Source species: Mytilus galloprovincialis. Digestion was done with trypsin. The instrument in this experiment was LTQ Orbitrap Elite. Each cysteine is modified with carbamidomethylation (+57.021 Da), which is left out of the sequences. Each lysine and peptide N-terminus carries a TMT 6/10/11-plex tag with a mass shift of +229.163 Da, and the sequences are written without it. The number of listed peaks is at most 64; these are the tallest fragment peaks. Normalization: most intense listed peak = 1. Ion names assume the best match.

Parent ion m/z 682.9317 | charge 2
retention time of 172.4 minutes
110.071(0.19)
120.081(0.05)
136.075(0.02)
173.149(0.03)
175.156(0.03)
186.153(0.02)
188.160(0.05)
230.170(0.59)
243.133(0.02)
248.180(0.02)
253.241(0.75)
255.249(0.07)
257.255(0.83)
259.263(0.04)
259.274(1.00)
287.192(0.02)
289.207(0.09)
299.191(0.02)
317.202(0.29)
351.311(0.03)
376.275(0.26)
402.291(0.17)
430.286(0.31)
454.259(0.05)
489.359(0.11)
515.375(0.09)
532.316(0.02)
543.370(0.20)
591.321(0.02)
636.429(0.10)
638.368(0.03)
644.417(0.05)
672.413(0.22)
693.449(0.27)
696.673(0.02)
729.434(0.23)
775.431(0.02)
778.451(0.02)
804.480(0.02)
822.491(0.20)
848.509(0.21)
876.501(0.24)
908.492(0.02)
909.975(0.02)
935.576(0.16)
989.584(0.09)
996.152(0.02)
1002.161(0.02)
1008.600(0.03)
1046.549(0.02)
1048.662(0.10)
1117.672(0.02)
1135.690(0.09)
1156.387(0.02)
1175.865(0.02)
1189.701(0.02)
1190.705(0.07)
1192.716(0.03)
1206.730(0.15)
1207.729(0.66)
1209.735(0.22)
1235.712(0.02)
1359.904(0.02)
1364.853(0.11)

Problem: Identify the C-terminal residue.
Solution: Lysine, K.

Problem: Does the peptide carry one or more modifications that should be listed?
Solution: Modifications to report: none.

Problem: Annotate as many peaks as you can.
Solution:
  376.275 y1 +K
  489.359 y2 +L
  636.429 y3 +F
  693.449 y4 +G
  822.491 y5 +E
  935.576 y6 +L
  1048.662 y7 +L
  317.202 b1 +S
  430.286 b2 +L
  543.370 b3 +L
  672.413 b4 +E
  729.434 b5 +G
  876.501 b6 +F
  989.584 b7 +L
  804.480 y5-H2O
  289.207 a1
  402.291 a2
  515.375 a3
  644.417 a4
  848.509 a6
  1364.853 prec
  120.081 F immonium
  230.170 whole tag

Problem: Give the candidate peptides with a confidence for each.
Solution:
* SLLEGFLK - confident